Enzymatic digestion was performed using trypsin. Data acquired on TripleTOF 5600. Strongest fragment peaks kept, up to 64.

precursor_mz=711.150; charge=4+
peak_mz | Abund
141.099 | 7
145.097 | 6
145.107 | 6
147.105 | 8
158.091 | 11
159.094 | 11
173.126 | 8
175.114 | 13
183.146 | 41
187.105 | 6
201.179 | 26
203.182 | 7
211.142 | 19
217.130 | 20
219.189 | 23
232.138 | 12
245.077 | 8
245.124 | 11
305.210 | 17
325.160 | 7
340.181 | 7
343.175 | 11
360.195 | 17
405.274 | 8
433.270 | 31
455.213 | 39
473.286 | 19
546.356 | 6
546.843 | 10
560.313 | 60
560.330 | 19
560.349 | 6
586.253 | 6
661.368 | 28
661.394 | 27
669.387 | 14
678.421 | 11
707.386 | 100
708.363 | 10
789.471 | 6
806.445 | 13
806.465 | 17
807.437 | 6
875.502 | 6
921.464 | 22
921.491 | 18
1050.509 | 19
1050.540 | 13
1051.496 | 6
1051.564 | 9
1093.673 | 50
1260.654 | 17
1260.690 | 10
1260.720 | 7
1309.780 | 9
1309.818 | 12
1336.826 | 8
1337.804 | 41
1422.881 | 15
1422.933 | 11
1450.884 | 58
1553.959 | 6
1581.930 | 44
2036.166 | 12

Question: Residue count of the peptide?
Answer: Residue count: 19.

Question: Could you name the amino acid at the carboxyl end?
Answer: Arginine, R.

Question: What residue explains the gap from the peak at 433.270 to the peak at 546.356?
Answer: They sit 113.086 apart, and that matches leucine or isoleucine (L/I) (residue mass 113.084).

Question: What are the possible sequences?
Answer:
#1 (+304.21)-QLDK(+304.21)PFLMPIEDVFSIQGR | 0.99

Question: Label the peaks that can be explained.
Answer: 158.091 is y1-NH3 | 211.142 is PI internal | 232.138 is y2 | 245.077 is ED internal | 305.210 is cleaved tag | 343.175 is y3-NH3 | 360.195 is y3 | 405.274 is a1 | 433.270 is b1 | 455.213 is PIED internal | 473.286 is y4 | 546.356 is b2 | 560.313 is y5 | 661.394 is b3 | 707.386 is y6 | 806.445 is y7 | 921.491 is y8 | 1050.509 is y9 | 1093.673 is b4 | 1260.654 is y11 | 1337.804 is b6 | 1422.881 is a7 | 1450.884 is b7 | 1581.930 is b8 | 2036.166 is b12

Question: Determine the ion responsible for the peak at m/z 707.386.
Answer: The identity of the m/z 707.386 peak is y6: the last 6 residues (FSIQGR), charge 1+.

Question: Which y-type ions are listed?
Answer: y2, y3, y4, y5, y6, y7, y8, y9 and y11.

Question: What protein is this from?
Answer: Elongation factor Tu (Ahy_B06g080075, A0A444YGW9), residues 264 to 282; number of other genes with the same peptide: 2.